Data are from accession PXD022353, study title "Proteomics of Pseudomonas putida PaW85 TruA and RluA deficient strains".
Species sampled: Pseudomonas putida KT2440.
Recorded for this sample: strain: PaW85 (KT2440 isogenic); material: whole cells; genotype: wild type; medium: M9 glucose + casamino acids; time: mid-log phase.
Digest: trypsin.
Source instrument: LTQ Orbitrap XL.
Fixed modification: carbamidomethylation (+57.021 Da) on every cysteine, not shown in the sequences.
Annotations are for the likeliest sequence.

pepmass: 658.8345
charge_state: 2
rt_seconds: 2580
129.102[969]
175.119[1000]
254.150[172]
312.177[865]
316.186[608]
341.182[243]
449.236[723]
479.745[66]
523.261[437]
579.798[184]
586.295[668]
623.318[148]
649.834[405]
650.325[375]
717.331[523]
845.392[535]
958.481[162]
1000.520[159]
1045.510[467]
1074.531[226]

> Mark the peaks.
175.119 (y1 +R) | 312.177 (y2 +H) | 449.236 (y3 +H) | 586.295 (y4 +H) | 717.331 (y5 +M) | 845.392 (y6 +Q) | 958.481 (y7 +L) | 479.745 (y7(2+)) | 1045.510 (y8 +S) | 523.261 (y8(2+)) | 579.798 (y9(2+) +L) | 623.318 (y10(2+) +S) | 254.150 (b3-18) | 341.182 (b4-18) | 649.834 (precursor-18(2+)) | 650.325 (precursor-17(2+))

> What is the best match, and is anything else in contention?
ASLSLQMHHHR (0.99)

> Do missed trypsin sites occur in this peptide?
No missed sites.

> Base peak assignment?
m/z 175.119 is due to y1, that is, the last residue (R), charge 1+.

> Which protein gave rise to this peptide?
Alginate biosynthesis protein AlgA (algA, Q88ND5), residues 388 to 398; number of other genes with the same peptide: 1.